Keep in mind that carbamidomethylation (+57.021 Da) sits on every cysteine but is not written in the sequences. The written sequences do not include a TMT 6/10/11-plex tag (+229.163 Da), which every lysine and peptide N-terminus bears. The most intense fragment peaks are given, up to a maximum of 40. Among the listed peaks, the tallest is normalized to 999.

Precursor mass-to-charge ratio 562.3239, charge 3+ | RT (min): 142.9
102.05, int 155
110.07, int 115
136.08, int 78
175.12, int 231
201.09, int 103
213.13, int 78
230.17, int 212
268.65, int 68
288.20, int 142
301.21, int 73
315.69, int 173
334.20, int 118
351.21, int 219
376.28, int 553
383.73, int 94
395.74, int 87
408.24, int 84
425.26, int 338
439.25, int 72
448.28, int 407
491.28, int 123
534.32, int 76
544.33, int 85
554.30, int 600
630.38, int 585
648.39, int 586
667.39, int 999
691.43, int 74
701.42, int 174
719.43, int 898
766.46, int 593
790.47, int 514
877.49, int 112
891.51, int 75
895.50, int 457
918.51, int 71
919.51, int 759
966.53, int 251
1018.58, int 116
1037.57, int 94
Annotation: 175.12 y1 +R, 288.20 y2 +L, 425.26 y3 +H, 213.13 y3^2, 554.30 y4 +E, 667.39 y5 +L, 334.20 y5^2, 766.46 y6 +V, 383.73 y6^2, 895.50 y7 +E, 966.53 y8 +A, 1037.57 y9 +A, 301.21 b1 +A, 448.28 b2 +F, 648.39 b4 +LS, 719.43 b5 +A, 790.47 b6 +A, 919.51 b7 +E, 1018.58 b8 +V, 408.24 y3-17, 268.65 y4-18^2, 877.49 y7-18, 439.25 y7-18^2, 630.38 b4-18, 701.42 b5-18, 691.43 a5, 891.51 a7, 201.09 int. AE, 102.05 imm. E, 110.07 imm. H, 230.17 cleaved tag
Peptide: AFLSAAEVLEHLR
Confidence in the match: 99%
Alternative assignments: n/a
Modified residues: only the fixed ones
Molecular formula: C74[13C]4H126N19[15N]O21
Precursor error: -0.7 ppm
Explained intensity: 86%
Cleavages seen: 11 of 12
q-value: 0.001
Protein: Ketimine reductase mu-crystallin (CRYM, A0ABI7YTM2)
Species: Felis catus
Cleavage: one end was not made by the enzyme
Order not shown by the fragments: L3-S4

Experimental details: Organism: Felis catus. Conditions of this sample: material: kidney medulla. The protease here was trypsin. Analysis was carried out on Orbitrap Fusion Lumos.